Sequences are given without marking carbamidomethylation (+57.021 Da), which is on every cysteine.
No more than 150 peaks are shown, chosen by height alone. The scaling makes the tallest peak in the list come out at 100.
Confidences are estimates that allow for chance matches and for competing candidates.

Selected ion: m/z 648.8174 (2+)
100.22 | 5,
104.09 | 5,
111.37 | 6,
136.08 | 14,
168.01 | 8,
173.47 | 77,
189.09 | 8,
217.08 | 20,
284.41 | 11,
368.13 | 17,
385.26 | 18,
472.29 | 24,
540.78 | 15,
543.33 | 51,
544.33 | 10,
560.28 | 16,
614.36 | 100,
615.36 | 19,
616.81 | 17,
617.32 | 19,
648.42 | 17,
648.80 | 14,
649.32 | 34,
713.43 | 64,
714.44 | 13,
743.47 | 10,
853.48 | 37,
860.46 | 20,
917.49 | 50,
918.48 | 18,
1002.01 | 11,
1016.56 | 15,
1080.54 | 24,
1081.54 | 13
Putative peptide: SEYGM[Oxidation]VAASPLR
Estimated confidence: 0.99
Mods: oxidation on M5
Calculated mass: 1295.6180 Da
Mass error: +1.7 ppm
Intensity explained: 69%
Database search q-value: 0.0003
Protein match: Fatty acid synthase subunit beta (fas1, B6K5Y1)
Position in protein: 1797-1808
Neutral mass: 1295.620 Da
Order taken from the database: S1-E2, P10-R12
Labelled peaks: [(136.08, "imm. Y"), (189.09, "a2"), (217.08, "b2"), (368.13, "int. YGM[Oxidation]"), (385.26, "y3"), (472.29, "y4"), (540.78, "y10 2+"), (543.33, "y5"), (544.33, "y5 M+1"), (614.36, "y6"), (615.36, "y6 M+1"), (616.81, "parent-CH4SO 2+"), (713.43, "y7"), (714.44, "y7 M+1"), (853.48, "y9-CH4SO"), (860.46, "y8"), (917.49, "y9"), (1016.56, "y10-CH4SO"), (1080.54, "y10"), (1081.54, "y10 M+1")]

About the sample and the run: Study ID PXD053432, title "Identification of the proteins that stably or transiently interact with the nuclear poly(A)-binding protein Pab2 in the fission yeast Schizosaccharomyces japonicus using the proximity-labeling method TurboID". The sample is from Schizosaccharomyces japonicus. Sample conditions: material: vegetative cells; genotype: Pab2-TurboID fusion; treatment: bait: Pab2-TurboID proximity labeling; extract: streptavidin enrichment of biotinylated proteins. The protease used was trypsin. Fragmentation: HCD; instrument: Orbitrap Fusion.